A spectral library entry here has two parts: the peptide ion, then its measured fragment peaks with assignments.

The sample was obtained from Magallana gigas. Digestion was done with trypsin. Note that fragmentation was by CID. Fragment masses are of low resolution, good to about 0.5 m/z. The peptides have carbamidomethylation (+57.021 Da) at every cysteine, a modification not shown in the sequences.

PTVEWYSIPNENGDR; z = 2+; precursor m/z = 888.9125
427.23[36] b4
461.19[23] y4
462.30[21]
539.24[24]
595.31[21] b5-18
609.26[61]
610.22[23]
613.31[49] b5
614.32[22] b5 isotope
636.39[21]
644.33[59]
645.28[44]
739.73[68]
740.45[33]
748.24[25] a6
758.26[37] b6-18
759.34[29]
776.31[119] b6
777.40[54] b6 isotope
784.33[27] y7-17
795.37[110]
796.41[49]
801.32[1000] y7
802.32[309] y7 isotope
803.35[58]
831.60[44]
839.77[35]
840.50[42]
845.43[61]
846.38[27]
857.52[30]
862.75[27]
863.52[40]
864.42[33]
865.14[22]
867.19[21]
871.41[48]
872.44[21]
879.71[35]
880.61[39]
914.37[89] y8
915.47[64] y8 isotope
940.40[33]
941.39[21]
958.36[222] b8-18
959.39[105] b8-18 isotope
960.33[25]
976.41[81] b8
977.45[29] b8 isotope
1001.42[200] y9
1002.43[107] y9 isotope
1034.60[22]
1035.47[27]
1125.47[69]
1126.42[36]
1139.51[33]
1140.57[47]
1164.41[137] y10
1165.46[100] y10 isotope
1196.52[21]
1232.51[27]
1350.52[47] y11
1351.58[44] y11 isotope
1480.68[23]
Reliability: 99%